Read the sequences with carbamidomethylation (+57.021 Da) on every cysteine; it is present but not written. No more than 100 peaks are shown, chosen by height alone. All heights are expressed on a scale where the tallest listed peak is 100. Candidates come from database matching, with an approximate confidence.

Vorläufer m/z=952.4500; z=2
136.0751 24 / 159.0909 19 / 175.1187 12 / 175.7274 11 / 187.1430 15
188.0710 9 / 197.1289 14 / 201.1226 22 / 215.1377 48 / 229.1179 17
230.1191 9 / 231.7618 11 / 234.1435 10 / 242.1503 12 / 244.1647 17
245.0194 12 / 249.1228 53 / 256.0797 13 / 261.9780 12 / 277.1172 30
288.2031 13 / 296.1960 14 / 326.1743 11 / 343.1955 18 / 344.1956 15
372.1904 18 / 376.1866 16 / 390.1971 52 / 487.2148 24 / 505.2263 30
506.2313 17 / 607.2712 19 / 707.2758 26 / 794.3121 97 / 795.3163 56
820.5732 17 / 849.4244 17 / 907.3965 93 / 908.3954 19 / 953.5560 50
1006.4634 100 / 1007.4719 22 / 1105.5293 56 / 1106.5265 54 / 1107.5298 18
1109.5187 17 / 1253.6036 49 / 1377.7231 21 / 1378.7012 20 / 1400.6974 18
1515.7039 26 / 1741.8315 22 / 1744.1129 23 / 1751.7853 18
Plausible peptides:
1. EFLDFFVVLSSDDGEGK, almost certain, 99%
Calculated mass: 1902.8887 Da | Intensity explained: 56% | Backbone bonds with an ion: 8 of 16 | Protein's organism: Mytilus edulis | Neutral mass: 1902.885 Da | Order not shown by the fragments: E1-F2, S11-K17
Identified fragments: 201.1226 int LS, 229.1179 int LD, 249.1228 a2, 277.1172 b2, 372.1904 b3-18, 376.1866 int FLD, 390.1971 b3, 487.2148 b4-18, 505.2263 b4, 506.2313 b4+i, 707.2758 y7, 794.3121 y8, 795.3163 y8+i, 907.3965 y9, 908.3954 y9+i, 1006.4634 y10, 1007.4719 y10+i, 1105.5293 y11, 1106.5265 y11+i, 1107.5298 y11+2i

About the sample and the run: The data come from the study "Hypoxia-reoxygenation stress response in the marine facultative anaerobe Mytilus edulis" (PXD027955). Species sampled: Mytilus edulis. Enzymatic digestion was performed using trypsin. The measurements were made on Q Exactive.